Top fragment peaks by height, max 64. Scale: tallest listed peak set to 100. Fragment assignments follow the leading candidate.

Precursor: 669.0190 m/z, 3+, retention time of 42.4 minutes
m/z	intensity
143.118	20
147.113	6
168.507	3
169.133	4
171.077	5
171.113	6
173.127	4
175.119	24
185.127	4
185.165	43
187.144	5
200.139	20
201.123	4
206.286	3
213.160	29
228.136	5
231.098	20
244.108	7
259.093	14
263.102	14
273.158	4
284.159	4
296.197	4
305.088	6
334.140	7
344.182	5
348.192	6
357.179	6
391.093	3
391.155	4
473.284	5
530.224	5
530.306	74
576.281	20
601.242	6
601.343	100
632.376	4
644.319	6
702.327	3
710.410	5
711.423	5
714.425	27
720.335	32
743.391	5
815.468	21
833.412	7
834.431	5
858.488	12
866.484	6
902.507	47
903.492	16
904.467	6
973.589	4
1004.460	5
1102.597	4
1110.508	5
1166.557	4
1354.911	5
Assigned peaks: y1 +R 175.119 | y4 +AQV 473.284 | y5 +G 530.306 | y6 +A 601.343 | y7 +L 714.425 | y8 +T 815.468 | y9 +S 902.507 | b2 +LV 213.160 | b7 644.319 | b8 +V 743.391 | b3-18 296.197 | a2 185.165 | int. VT-28 173.127 | int. LA 185.127 | int. QV-28 200.139 | int. VT 201.123 | int. QV 228.136 | int. TE 231.098
Interpretation: LVTESGGVC[+57.0215]TVSTLAGAQVR
Reliability: confident, 99%
Other candidates: -
Elemental formula: C83H145N25O30S | Share of listed intensity explained: 60% | Bond coverage: 10 of 19 | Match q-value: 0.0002 | Protein's organism: Sordaria macrospora | Neutral mass: 2004.035 Da | Order not shown by the fragments: L1-V2, T3-G7, C9-V11, A17-V19

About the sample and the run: Organism(s): Sordaria macrospora. Conditions of this sample: genotype: wild type; medium: SWG medium. Digestion was done with trypsin. For these measurements the instrument was Q Exactive HF and fragmentation was done by HCD.